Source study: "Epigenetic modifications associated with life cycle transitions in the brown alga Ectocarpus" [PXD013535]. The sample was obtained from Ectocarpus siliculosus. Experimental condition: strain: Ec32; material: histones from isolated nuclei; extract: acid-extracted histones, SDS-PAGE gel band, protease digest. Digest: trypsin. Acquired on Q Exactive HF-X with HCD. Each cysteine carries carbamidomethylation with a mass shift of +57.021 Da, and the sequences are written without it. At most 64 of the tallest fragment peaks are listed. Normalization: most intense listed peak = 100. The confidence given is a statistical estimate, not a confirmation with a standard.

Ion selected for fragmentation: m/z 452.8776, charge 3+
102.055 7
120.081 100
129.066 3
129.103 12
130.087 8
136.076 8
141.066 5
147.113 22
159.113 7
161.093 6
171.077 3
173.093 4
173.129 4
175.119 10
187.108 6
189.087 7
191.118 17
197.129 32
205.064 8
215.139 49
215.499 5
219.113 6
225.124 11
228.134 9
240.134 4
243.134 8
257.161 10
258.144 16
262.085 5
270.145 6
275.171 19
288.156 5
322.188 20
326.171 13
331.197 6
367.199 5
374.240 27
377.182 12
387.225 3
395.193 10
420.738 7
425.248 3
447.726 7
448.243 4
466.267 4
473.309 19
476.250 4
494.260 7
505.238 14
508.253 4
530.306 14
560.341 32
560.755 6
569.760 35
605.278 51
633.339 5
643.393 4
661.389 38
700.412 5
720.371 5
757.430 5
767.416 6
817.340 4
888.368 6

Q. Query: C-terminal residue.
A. Arginine, written R.

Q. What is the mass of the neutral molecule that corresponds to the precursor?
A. Taking the proton mass 1.00728 off the m/z and then multiplying by 3 gives 1355.611 Da.

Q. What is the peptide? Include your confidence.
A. FAEDRETGEFR (99%)

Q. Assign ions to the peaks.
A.
175.12: y1
322.19: y2
508.25: y4
447.73: y7++
505.24: y8++
569.76: y9++
605.28: y10++
219.11: b2
560.76: y9-H2O++
191.12: a2
102.06: imm E
120.08: imm F

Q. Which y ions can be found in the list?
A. y1, y2, y4, y7, y8, y9 and y10.